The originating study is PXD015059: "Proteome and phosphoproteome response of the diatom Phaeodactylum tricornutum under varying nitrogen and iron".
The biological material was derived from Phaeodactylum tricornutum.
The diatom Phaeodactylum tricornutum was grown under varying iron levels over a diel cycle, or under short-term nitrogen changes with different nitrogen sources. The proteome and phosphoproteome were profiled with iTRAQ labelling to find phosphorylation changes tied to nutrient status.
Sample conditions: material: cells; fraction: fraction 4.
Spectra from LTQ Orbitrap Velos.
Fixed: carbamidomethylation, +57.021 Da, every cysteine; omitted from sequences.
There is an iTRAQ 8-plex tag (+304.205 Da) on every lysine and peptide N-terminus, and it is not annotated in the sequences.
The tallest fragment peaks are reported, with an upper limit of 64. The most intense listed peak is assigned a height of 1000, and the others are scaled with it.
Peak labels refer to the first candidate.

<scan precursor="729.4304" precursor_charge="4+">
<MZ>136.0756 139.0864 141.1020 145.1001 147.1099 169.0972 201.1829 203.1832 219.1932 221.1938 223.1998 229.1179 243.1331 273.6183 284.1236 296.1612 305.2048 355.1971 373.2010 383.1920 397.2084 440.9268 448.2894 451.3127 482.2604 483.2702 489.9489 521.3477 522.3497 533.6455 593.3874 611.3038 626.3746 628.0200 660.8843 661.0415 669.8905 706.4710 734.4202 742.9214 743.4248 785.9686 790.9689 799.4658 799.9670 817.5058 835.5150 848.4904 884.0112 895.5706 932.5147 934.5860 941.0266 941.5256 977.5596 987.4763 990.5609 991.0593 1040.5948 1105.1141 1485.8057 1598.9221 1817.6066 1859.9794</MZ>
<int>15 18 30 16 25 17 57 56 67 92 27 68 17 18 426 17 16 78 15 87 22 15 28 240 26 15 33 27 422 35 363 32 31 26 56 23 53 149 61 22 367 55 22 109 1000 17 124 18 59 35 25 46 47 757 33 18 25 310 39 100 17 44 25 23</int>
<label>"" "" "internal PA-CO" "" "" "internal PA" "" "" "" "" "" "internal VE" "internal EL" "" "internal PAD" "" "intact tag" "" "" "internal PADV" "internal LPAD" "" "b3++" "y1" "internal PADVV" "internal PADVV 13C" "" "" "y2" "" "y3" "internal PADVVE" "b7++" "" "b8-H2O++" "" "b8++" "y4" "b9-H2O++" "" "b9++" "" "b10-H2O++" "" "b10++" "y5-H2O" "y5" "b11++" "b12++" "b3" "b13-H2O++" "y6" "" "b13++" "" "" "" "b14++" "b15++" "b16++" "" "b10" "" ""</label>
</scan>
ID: TGKPTGTSFLPADVVELAAK
Probability correct: 0.99
Modified residues: only the fixed ones | Chemical formula: C111[13C]21H220N31[15N]3O38 | Theoretical neutral mass: 2913.6943 Da | Share of listed intensity explained: 83% | Bonds covered: 14 of 19 | Precursor neutral mass: 2913.692 Da | Residues the ladder does not order: T1-K3, P4-T7